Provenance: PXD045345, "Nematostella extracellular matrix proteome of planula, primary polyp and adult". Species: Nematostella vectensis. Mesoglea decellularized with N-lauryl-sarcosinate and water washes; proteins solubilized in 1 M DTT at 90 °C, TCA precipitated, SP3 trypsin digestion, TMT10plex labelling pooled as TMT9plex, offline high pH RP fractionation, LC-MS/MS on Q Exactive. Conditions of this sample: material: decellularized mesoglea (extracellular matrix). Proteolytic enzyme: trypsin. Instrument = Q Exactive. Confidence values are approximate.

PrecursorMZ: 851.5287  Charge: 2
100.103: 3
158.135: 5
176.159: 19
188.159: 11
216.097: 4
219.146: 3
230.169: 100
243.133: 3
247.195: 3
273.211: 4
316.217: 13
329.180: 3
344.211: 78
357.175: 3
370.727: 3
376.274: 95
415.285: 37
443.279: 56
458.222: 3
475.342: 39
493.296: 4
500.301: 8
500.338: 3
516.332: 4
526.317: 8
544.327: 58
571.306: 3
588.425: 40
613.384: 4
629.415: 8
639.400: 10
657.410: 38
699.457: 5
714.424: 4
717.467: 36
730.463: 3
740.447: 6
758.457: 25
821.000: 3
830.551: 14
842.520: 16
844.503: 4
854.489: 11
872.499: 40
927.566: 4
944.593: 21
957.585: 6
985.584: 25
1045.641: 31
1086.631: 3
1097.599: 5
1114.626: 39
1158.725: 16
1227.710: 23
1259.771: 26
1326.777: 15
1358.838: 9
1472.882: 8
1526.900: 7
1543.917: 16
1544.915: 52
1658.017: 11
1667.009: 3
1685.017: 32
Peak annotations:
376.274	y1 +K(tmt)
475.342	y2 +V
588.425	y3 +L
717.467	y4 +E
830.551	y5 +I
944.593	y6 +N
1045.641	y7 +T
1158.725	y8 +L
1259.771	y9 +T
1358.838	y10 +V
344.211	b1 +(tmt)-N
443.279	b2 +V
544.327	b3 +T
657.410	b4 +L
758.457	b5 +T
872.499	b6 +N
985.584	b7 +I
1114.626	b8 +E
1227.710	b9 +L
1326.777	b10 +V
699.457	y4-18
927.566	y6-17
526.317	b3-18
639.400	b4-18
740.447	b5-18
854.489	b6-18
1097.599	b8-17
316.217	a1
415.285	a2
516.332	a3
629.415	a4
730.463	a5
844.503	a6
957.585	a7
1086.631	a8
842.520	precursor-18^2+
216.097	internal TN
243.133	internal IE
329.180	internal LTN
357.175	internal NIE
458.222	internal TNIE
230.169	cleaved tag
Likeliest peptide: (tmt)-NVTLTNIELVK(tmt) (confident, 99%)
PTMs: a TMT 6/10/11-plex tag on the N-terminus and a TMT 6/10/11-plex tag on K11; Elemental formula: C71[13C]8H138N16[15N]2O22; Monoisotopic mass: 1701.0442 Da; Share of listed intensity explained: 83%; Backbone bonds with an ion: 10 of 10; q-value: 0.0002; Organism: Nematostella vectensis; Observed mass: 1701.043 Da; Residues whose order the peaks leave open: none